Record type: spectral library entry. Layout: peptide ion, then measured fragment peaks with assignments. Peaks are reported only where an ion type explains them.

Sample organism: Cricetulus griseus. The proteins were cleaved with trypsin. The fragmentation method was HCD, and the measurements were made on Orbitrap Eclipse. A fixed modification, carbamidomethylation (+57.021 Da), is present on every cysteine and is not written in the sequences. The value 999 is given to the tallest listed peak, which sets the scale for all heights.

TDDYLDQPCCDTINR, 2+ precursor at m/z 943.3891
175.119 50 y1
217.082 41 b2
251.102 57 internal-DY-CO
279.099 50 internal-DY
289.164 54 y2
332.109 297 b3
392.182 36 internal-DYL
394.125 38 internal-DDY
402.242 24 y3
467.176 117 a4
477.162 26 b4-H2O
495.171 143 b4
503.294 66 y4
507.208 38 internal-DDYL
518.222 52 y8++
573.248 29 y9-H2O++
580.264 50 a5
590.242 45 b5-H2O
608.257 69 b5
705.273 29 b6-H2O
723.283 62 b6
778.349 34 y6
833.325 25 b7-H2O
851.342 33 b7
934.382 42 prec-H2O++
938.380 65 y7
1018.401 36 y8-NH3
1035.430 999 y8
1146.463 89 y9-NH3
1163.491 197 y9
1261.496 30 y10-NH3
1278.516 380 y10
1391.606 135 y11
Estimated probability: 99%

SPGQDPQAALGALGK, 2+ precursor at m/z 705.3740
147.112 203 y1
157.097 224 a2
185.092 178 b2
185.128 133 internal-AL
204.134 247 y2
242.113 127 b3
317.217 136 y3
370.171 178 b4
398.166 188 internal-PGQD
445.277 177 y5
463.275 154 y10++
485.197 442 b5
558.360 129 y6
629.400 127 y7
661.854 312 y14++
700.438 124 y8
925.543 999 y10
1040.568 326 y11
1225.653 221 y13
Estimated probability: 99%

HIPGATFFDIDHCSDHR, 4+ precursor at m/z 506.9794
175.119 390 y1
223.155 517 a2
251.150 836 b2
312.177 999 y2
405.225 127 b4
406.168 236 y6++
427.206 270 y3
463.682 190 y7++
476.262 248 b5
514.238 119 y4
520.223 252 y8++
559.299 212 b6-H2O
577.308 237 b6
577.735 540 y9++
651.270 677 y10++
674.262 273 y5
724.799 165 y11++
811.330 132 y6
Estimated probability: 99%

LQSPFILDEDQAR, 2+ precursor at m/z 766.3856
175.118 408 y1
242.150 545 b2
329.180 215 b3
602.304 323 y10++
618.284 244 y5
733.308 444 y6
846.402 999 y7
959.479 458 y8
1106.551 245 y9
1203.598 862 y10
1290.632 782 y11
Estimated probability: 99%